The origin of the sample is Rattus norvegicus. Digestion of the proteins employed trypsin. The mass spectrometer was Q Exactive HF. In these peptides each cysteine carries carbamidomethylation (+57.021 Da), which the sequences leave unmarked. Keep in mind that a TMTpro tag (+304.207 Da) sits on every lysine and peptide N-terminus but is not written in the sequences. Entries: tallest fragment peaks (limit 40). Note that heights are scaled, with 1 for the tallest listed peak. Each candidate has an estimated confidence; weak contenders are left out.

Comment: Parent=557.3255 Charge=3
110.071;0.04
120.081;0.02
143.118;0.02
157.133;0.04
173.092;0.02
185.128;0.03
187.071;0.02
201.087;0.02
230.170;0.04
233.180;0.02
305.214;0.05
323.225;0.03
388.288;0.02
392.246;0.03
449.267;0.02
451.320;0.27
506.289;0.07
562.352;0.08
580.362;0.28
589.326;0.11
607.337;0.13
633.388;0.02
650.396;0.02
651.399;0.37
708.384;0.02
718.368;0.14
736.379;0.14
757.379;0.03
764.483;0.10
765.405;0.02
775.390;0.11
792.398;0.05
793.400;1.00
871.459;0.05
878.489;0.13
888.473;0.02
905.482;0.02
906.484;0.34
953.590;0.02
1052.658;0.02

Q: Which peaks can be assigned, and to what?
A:
y1+	451.320
y2+	580.362
y3+	651.399
y4+	764.483
b1+	392.246
b2+	449.267
b3+	506.289
b4+	607.337
b5+	736.379
b6+	793.400
b7+	906.484
y2-H2O+	562.352
y3-H2O+	633.388
b4-H2O+	589.326
b5-H2O+	718.368
b6-H2O+	775.390
b7-H2O+	888.473
a5+	708.384
a6+	765.405
a7+	878.489
internal LA-CO	157.133
internal AE-CO	173.092
internal LA	185.128
internal EG	187.071
internal AE	201.087
tag ion	305.214

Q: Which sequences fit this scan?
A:
* SGGTEGLLAEK - confident

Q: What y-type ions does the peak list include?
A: y1, y2, y3 and y4.

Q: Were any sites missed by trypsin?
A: None.

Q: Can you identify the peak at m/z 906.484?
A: m/z 906.484 corresponds to b7+, i.e. the first 7 residues (SGGTEGL), charge 1+.